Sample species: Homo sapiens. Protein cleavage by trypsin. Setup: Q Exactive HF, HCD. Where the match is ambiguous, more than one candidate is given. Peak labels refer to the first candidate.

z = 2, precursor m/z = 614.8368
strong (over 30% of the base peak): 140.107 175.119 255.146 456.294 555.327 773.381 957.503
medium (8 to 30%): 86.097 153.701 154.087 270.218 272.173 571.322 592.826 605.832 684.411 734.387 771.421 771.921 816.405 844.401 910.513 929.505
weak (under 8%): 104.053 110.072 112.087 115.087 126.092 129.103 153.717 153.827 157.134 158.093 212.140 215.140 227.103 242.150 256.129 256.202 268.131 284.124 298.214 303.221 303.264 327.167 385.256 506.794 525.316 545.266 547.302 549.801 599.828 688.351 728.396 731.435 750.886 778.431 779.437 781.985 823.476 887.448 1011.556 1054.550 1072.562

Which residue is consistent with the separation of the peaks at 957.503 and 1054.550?
Subtraction gives 97.047, which matches the residue mass of proline (P) (97.053).

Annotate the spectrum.
Imm-L/I (86.097); Imm-R-17 (112.087); y1-17 (158.093); y1 (175.119); y2-17 (255.146); y2 (272.173); b3-18 (284.124); y3 (385.256); y4 (456.294); b5 (545.266); y10-17^2 (549.801); y5 (571.322); precursor-18^2 (605.832); y6 (684.411); b7 (773.381); y7-17 (823.476); y8-17 (910.513); a9 (929.505); b9 (957.503); y9-17 (1011.556); b10 (1054.550)

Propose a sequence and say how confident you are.
(ac)-ASTSRLDALPR
Probability correct: 99%

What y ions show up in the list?
y1, y2, y3, y4, y5 and y6.

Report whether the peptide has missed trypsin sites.
1; cleavage was missed after R5.